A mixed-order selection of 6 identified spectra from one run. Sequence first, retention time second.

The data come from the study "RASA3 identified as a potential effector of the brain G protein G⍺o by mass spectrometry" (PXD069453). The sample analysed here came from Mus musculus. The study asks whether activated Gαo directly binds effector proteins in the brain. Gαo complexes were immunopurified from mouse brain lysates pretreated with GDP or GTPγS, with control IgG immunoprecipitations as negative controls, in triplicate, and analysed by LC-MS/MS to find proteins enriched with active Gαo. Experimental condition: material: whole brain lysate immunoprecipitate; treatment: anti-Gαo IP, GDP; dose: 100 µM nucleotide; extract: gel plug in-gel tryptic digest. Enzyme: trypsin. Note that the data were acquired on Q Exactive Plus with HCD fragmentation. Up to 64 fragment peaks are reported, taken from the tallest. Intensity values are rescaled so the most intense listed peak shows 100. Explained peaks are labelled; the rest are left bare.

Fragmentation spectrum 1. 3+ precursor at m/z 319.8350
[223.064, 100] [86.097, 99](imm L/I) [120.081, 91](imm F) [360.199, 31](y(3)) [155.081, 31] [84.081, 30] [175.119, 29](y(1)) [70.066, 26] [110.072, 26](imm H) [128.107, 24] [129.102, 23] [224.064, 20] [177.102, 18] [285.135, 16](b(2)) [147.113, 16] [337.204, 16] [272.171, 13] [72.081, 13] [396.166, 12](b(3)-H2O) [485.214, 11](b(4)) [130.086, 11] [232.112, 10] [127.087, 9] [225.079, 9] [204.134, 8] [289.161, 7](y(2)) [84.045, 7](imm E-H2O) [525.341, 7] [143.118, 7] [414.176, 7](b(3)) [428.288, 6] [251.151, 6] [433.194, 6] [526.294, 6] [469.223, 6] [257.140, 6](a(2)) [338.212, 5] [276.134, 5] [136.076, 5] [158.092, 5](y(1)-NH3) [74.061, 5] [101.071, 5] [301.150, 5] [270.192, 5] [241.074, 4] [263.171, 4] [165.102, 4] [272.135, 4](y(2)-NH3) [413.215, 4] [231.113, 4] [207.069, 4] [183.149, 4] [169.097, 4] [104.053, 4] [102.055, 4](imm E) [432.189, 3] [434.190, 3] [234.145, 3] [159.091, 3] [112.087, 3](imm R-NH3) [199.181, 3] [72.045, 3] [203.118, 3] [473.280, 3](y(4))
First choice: HFEALANR
Reliability: 99%
RT (min): 39.5

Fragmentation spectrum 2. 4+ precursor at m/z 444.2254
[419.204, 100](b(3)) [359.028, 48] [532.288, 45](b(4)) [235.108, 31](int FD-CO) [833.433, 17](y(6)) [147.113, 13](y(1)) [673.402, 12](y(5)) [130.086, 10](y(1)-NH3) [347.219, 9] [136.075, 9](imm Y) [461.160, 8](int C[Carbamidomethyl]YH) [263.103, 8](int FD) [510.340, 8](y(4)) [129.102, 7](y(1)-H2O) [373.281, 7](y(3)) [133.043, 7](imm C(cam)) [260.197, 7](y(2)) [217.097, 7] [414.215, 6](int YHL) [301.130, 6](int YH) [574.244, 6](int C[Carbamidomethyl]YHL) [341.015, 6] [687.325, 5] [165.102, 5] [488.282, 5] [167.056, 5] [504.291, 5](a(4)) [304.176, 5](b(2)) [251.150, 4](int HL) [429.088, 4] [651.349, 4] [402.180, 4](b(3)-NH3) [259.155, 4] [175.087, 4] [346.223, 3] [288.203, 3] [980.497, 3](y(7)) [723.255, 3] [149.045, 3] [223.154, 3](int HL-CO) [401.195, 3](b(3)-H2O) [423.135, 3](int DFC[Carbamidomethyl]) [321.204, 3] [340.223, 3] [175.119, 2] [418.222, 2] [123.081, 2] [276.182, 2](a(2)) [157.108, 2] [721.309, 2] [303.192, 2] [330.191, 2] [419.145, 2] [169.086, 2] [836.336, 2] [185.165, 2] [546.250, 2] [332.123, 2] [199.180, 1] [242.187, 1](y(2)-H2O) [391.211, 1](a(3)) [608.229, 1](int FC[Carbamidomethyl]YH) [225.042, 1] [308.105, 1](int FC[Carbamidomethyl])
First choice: RFDLFDFC[Carbamidomethyl]YHLLK
Reliability: 99%
RT (min): 154.9

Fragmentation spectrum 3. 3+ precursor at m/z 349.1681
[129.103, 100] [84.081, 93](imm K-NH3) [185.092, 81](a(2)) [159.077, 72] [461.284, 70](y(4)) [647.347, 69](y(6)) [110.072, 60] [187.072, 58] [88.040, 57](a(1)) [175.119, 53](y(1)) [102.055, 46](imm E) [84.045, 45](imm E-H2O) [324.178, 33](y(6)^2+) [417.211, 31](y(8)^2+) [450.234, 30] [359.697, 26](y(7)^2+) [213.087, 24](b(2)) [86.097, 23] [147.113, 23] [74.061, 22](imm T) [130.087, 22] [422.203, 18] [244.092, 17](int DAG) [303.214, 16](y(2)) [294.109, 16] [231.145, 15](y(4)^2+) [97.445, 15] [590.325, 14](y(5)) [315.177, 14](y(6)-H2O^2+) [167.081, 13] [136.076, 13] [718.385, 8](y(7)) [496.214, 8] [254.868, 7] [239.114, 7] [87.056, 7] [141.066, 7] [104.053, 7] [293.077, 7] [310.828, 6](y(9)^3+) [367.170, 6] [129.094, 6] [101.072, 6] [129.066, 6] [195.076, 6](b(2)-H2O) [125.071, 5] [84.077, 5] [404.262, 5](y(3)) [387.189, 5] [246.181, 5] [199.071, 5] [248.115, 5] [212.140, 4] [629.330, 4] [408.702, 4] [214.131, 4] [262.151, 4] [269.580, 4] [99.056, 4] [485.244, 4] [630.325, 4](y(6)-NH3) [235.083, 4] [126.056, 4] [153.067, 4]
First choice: DPDAGEGTKR
Reliability: 99%
RT (min): 15.5

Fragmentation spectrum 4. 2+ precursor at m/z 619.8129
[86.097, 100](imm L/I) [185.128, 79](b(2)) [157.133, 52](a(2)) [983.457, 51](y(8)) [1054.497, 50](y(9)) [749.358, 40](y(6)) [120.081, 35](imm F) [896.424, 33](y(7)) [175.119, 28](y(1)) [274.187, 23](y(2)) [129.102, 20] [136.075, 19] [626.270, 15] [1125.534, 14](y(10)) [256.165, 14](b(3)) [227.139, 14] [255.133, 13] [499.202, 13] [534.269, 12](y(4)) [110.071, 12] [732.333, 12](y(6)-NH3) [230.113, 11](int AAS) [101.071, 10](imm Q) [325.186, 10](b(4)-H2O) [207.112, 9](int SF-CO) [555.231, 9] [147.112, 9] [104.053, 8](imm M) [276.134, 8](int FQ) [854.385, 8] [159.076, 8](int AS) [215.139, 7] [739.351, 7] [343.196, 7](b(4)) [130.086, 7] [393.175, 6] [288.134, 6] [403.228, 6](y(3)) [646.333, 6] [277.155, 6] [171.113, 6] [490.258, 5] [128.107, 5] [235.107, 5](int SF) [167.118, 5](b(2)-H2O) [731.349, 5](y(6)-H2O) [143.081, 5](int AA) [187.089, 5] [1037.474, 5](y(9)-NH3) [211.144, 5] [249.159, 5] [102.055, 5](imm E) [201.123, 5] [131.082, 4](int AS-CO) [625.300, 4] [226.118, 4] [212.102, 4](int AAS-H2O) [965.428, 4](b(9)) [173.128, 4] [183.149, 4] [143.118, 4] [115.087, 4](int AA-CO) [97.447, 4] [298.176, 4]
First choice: LAASFQSMEVR
Reliability: 99%
RT (min): 88.8

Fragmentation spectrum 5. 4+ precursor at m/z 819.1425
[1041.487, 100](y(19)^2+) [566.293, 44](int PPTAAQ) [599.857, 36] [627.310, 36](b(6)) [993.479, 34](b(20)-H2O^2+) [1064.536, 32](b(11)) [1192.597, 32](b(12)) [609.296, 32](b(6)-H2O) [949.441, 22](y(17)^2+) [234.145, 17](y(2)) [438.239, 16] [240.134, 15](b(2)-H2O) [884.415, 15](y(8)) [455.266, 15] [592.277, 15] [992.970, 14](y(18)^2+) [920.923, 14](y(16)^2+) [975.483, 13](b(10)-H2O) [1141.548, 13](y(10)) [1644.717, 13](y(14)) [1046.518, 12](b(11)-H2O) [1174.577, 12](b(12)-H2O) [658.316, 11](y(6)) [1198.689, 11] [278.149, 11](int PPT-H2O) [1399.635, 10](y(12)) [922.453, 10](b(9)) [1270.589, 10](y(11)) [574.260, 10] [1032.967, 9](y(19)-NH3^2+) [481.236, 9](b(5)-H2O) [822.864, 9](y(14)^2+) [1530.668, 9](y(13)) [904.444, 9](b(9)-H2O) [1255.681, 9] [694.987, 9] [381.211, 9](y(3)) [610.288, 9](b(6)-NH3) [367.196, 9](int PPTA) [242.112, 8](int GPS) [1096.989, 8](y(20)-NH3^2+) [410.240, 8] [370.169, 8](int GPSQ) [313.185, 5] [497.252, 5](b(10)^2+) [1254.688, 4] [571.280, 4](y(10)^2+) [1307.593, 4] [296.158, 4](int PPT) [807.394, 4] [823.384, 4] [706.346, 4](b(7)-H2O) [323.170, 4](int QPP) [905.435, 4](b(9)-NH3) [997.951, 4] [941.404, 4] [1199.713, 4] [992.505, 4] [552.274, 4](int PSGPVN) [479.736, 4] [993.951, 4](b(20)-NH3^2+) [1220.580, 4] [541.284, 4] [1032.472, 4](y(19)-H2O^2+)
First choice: EKGPSQPPTAAQPSGPVNMEETRPEGGYFSK
Reliability: 99%
RT (min): 84.3

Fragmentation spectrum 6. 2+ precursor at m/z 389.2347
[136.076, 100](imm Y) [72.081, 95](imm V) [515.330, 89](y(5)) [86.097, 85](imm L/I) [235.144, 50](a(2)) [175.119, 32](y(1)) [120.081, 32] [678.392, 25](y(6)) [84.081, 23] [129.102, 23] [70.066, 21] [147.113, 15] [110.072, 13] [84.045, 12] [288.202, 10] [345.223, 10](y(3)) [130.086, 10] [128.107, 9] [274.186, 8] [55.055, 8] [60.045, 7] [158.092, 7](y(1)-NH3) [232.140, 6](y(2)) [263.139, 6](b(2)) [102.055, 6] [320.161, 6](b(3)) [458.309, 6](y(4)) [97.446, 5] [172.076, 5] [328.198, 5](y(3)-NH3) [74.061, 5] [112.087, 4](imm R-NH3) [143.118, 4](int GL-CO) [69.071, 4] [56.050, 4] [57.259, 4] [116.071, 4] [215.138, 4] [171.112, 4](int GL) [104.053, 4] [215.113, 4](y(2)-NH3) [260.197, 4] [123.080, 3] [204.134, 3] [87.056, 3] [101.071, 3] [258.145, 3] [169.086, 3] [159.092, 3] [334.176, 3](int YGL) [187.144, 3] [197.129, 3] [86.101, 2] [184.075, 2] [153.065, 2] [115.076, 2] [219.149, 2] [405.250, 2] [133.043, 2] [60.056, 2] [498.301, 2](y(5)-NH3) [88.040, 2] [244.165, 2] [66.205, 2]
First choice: VYGLIGR
Reliability: 99%
RT (min): 69.3